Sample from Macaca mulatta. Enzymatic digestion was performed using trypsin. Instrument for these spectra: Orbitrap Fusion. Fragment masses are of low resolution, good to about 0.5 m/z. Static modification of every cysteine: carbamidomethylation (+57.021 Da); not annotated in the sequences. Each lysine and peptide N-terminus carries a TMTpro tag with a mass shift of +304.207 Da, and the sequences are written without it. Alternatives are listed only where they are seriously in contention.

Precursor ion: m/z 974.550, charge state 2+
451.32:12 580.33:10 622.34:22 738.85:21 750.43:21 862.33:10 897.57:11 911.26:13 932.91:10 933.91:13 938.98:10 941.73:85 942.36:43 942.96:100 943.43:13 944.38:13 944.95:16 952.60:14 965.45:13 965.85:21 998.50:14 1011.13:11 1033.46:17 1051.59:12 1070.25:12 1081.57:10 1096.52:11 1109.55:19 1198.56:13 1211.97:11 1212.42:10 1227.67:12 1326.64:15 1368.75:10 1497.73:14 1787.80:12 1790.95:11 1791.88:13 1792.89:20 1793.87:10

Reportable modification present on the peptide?
None.

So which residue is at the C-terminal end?
Lysine (K).

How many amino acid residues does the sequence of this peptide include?
12 residues.

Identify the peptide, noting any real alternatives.
TTDVTQTFGIEK
Est. probability: 99%
Next best: n/a

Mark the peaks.
451.32 [y1], 580.33 [y2], 622.34 [b3], 750.43 [y4], 897.57 [y5], 965.45 [precursor-H2O^2], 998.50 [y6], 1033.46 [b7-H2O], 1051.59 [b7], 1109.55 [y7-NH3], 1198.56 [b8], 1227.67 [y8], 1326.64 [y9], 1368.75 [b10], 1497.73 [b11]

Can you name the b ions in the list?
b3, b7, b8, b10 and b11.

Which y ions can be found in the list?
y1, y2, y4, y5, y6, y8 and y9.

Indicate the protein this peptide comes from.
Hepatocyte growth factor activator serine protease (EGK_00031, G7MFS9), residues 669 to 680; it is shared, with other genes numbering 1.

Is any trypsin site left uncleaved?
No.